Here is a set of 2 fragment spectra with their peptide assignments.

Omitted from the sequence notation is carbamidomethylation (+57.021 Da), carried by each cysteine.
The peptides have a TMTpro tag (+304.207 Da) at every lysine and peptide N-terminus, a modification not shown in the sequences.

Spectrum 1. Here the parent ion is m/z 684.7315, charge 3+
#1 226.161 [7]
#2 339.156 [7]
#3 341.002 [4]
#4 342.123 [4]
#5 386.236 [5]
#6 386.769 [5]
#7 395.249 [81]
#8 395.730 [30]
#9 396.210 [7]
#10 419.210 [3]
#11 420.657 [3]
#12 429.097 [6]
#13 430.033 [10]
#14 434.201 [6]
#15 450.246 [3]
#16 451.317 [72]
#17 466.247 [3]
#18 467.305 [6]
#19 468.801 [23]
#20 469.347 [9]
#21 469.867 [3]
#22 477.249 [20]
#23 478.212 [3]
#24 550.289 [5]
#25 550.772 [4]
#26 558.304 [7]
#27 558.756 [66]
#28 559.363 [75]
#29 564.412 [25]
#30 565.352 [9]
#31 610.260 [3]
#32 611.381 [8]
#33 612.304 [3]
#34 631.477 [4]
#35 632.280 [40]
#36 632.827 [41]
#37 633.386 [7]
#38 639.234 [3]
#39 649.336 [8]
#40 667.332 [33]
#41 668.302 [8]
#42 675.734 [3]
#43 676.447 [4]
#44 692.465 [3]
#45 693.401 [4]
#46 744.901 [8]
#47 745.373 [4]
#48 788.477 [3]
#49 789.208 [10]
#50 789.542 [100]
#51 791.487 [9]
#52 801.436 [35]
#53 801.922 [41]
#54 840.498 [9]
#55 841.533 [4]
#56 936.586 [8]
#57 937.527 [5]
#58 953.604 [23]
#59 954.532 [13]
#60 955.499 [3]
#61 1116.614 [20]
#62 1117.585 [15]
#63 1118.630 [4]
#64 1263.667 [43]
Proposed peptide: QPYFIYFPQIK
Confidence: 98%
Fragment assignments: 226.161 y1++ | 395.249 y4++ | 451.317 y1 | 468.801 y5++ | 564.412 y2 | 692.465 y3 | 693.401 b3 | 789.542 y4 | 801.922 y10-NH3++ | 936.586 y5 | 1116.614 b6 | 1263.667 b7

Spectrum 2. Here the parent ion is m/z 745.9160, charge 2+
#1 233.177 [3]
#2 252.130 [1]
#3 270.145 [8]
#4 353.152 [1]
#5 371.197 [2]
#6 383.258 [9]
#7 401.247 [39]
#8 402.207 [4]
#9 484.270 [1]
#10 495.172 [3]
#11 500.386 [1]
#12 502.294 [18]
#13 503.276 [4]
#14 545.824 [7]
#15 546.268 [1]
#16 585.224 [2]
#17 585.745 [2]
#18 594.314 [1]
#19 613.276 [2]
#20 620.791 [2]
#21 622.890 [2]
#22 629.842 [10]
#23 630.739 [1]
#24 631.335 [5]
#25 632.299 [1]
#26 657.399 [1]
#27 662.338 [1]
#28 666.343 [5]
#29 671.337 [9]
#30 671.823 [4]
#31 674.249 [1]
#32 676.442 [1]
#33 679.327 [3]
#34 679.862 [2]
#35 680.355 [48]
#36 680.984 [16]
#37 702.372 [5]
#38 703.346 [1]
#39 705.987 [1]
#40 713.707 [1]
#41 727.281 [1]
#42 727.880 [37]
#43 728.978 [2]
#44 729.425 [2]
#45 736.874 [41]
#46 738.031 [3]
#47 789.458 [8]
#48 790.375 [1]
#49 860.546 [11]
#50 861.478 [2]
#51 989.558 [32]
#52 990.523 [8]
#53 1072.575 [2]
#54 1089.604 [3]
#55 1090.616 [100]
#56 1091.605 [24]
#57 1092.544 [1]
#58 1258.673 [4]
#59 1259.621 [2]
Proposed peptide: LEEIAETPATI
Confidence: 90%
Fragment assignments: 270.145 int TPA | 371.197 int TPAT | 401.247 y4 | 484.270 y5-H2O | 502.294 y5 | 631.335 y6 | 702.372 y7 | 789.458 b4 | 860.546 b5 | 989.558 b6 | 1072.575 b7-H2O | 1090.616 b7 | 1091.605 b7 isotope | 1258.673 b9

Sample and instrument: Species of origin: Homo sapiens. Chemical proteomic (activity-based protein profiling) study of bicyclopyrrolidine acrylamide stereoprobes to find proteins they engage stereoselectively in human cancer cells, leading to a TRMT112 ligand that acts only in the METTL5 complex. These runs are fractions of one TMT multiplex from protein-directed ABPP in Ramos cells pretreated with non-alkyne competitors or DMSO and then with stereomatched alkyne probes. For digestion, trypsin was used. Precursors were fragmented using CID.